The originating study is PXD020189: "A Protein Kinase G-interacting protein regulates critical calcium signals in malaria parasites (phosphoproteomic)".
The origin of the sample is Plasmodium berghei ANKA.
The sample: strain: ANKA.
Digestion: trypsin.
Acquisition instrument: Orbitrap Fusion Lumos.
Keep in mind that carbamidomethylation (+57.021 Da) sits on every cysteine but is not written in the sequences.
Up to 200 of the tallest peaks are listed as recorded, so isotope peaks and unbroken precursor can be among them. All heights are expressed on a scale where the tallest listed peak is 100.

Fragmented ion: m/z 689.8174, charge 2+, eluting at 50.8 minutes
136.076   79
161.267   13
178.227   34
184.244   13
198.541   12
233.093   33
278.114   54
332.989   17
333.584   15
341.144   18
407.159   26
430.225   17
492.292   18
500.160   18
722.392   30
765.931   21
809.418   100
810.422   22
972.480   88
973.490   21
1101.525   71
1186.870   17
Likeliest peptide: YNEYSTEIGFR (high, 99%)
PTMs: none
Molecular formula: C62H87N15O21
Calculated mass: 1377.6201 Da
Precursor error: +0.1 ppm
Matched intensity: 69%
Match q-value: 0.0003
Species: Plasmodium berghei
Order taken from the database: Y1-N2, T6-E7, I8-R11
Matched peaks: y7 = 809.418, y8 = 972.480, imm(Y) = 136.076, y9 = 1101.525, b2 = 278.114, y6 = 722.392, b3 = 407.159, y7 iso1 = 810.422, y8 iso1 = 973.490, y4 = 492.292